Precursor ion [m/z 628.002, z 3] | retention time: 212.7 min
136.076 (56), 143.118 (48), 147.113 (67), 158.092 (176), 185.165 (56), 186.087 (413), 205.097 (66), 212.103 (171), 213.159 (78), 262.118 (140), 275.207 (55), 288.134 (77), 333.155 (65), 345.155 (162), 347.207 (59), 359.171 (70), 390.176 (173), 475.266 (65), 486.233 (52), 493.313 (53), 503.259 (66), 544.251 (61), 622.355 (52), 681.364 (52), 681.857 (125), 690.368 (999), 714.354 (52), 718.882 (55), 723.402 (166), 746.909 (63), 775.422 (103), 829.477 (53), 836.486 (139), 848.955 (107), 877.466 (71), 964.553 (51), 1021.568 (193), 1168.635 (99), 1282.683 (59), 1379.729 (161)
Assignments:
ion	m/z
y1	147.113
a2	158.092
b2	186.087
GF internal	205.097
PN internal	212.103
NF internal	262.118
y2	275.207
b3	333.155
AFK internal	347.207
PNF internal	359.171
b4	390.176
a5	475.266
y4	493.313
b5	503.259
PNFGQ internal	544.251
y5	622.355
y12-H2O²⁺	681.364
y12-NH3²⁺	681.857
y12²⁺	690.368
b7	714.354
y6	723.402
y13²⁺	746.909
y14²⁺	775.422
y7	836.486
y15²⁺	848.955
y16²⁺	877.466
y8	964.553
y9	1021.568
y10	1168.635
y11	1282.683
y12	1379.729
Putative peptide: [Carbamidomethyl]-AGFGLPNFGQLTEAFKK
Confidence: high
Next best: n/a
Modified residues: carbamidomethylation on the N-terminus; Calculated monoisotopic mass: 1880.9785 Da; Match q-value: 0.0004; Measured neutral mass: 1880.984 Da; Order not shown by the fragments: A14-F15

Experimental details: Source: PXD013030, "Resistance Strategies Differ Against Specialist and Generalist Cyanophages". Digest: trypsin. Which instrument and fragmentation? Q Exactive and HCD.